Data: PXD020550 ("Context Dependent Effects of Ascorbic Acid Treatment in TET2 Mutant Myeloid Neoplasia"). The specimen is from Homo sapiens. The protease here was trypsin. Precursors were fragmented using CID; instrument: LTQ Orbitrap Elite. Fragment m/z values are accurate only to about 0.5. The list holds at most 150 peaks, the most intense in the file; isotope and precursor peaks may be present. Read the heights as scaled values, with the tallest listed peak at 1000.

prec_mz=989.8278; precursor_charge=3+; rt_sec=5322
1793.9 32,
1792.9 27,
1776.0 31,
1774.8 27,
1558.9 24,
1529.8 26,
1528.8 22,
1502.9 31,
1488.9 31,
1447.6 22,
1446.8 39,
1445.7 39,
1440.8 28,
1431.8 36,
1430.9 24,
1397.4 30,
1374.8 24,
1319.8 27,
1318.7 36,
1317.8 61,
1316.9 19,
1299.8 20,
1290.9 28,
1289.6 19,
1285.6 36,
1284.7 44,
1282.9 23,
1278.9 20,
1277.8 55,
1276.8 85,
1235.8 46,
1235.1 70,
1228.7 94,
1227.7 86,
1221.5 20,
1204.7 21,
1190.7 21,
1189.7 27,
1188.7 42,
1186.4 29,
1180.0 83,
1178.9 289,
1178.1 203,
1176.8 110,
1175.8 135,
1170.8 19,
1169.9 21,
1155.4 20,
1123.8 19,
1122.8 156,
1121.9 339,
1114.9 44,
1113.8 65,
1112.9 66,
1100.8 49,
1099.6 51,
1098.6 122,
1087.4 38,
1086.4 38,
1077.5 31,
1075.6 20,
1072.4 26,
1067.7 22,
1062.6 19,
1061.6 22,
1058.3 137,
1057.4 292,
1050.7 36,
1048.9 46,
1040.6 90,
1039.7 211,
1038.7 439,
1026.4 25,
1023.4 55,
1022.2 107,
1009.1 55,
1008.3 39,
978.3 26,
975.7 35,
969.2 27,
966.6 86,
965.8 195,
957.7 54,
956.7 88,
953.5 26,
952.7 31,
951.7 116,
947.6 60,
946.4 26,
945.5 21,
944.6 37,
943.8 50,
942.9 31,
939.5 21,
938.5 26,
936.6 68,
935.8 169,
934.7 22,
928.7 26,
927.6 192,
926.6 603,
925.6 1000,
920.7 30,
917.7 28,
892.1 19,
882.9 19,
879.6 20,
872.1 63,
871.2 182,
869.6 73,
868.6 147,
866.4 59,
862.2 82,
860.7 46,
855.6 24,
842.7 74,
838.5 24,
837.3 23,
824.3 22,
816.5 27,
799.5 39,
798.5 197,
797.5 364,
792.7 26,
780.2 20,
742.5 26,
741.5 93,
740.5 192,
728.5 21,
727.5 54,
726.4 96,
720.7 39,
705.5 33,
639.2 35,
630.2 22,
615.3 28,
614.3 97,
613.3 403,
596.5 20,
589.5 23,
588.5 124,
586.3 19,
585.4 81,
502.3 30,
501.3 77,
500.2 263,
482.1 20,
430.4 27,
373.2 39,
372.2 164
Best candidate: C[+39.9949]VEQIIEKDEGPFYTHLGAGPNVAAIR (moderate, 70%)
Assignments: b3 (372.2) | b3 13C (373.2) | y4 (430.4) | b4 (500.2) | b4 13C (501.3) | a5 (585.4) | y12(2+) (588.5) | b5 (613.3) | b5 13C (614.3) | b6 (726.4) | b6 13C (727.5) | y7 (740.5) | y7 13C (741.5) | y8 (797.5) | y8 13C (798.5) | b7 (855.6) | y17-H2O(2+) (862.2) | y9 (868.6) | y9 13C (869.6) | y17(2+) (871.2) | y10 (925.6) | y10 13C (926.6) | y18(2+) (935.8) | b16-H2O(2+) (956.7) | b16(2+) (965.8) | b17(2+) (1022.2) | y11 (1038.7) | y11 13C (1039.7) | y20(2+) (1057.4) | b9 (1098.6) | b9 13C (1099.6) | y21(2+) (1121.9) | y12 (1175.8) | y12 13C (1176.8) | y22(2+) (1178.1) | b10 (1227.7) | y13 (1276.8) | y13 13C (1277.8) | b11 (1284.7) | b11 13C (1285.6) | b13 (1528.8) | b13 13C (1529.8) | b15-H2O (1774.8) | b15-H2O 13C (1776.0) | b15 (1792.9) | b15 13C (1793.9)